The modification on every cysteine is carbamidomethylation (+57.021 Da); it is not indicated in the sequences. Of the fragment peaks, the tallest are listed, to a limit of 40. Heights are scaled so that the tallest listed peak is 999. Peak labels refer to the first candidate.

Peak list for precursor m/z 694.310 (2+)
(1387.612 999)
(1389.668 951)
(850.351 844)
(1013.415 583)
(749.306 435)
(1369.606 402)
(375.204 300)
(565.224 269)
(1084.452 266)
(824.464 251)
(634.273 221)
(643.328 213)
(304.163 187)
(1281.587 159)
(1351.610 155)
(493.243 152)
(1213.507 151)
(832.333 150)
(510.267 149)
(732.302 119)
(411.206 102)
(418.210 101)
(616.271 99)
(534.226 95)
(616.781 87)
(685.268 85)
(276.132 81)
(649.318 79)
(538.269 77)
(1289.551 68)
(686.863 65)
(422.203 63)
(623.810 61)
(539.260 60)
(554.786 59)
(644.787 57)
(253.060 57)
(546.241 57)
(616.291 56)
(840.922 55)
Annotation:
- prec, 1387.61
- y7, 850.35
- y8, 1013.42
- y6, 749.31
- b4, 375.20
- y9, 1084.45
- y5, 634.27
- b3, 304.16
- y10-18, 1213.51
- y7-18, 832.33
- y3, 418.21
- y10^2, 616.27
- y9-17^2, 534.23
- GFA internal, 276.13
- b5, 538.27
- y11^2, 644.79
Proposed sequence: VGFAYTDTDREN [almost certain, 99%]
Mods: none | Chemical formula: C59H86N16O23 | Explained intensity: 55% | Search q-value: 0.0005 | From protein: Vitamin B12 receptor (CCNA_01826, A0A0H3C7I0) | Position in protein: 295-306 | Organism: Caulobacter vibrioides | Measured neutral mass: 1386.605 Da | Stretches of unproven order: T8-D9, R10-N12

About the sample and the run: Organism: Caulobacter vibrioides NA1000. Periplasmic/OM extraction with Zwittergent, FASP digestion with trypsin or trypsin/Glu-C, nanoElute C18 column, timsTOF Pro PASEF, Mascot search. Experimental condition: strain: NA1000; medium: PYE. The digestion used trypsin. For these measurements the instrument was timsTOF Pro.